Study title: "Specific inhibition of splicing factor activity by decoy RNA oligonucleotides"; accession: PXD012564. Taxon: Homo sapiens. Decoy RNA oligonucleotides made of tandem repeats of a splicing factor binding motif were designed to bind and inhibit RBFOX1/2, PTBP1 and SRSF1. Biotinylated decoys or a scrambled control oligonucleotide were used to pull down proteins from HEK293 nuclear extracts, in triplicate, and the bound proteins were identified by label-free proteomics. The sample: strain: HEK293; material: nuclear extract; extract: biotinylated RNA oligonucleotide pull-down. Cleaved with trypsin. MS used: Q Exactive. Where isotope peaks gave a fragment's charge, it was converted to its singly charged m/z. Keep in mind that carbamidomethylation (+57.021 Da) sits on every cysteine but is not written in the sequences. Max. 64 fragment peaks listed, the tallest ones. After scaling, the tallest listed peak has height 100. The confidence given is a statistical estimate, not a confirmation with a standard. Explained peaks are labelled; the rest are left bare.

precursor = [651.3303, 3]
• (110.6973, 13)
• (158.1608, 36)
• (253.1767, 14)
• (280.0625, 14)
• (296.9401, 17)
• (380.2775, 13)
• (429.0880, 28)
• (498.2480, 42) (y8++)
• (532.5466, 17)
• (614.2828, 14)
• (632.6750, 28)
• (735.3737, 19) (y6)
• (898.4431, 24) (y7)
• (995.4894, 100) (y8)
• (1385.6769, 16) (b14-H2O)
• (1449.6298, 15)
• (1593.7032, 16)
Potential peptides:
- LDDGSIGVVTPYADQVFR	60%
- another sequence or form	40%
Neutral mass: 1950.969 Da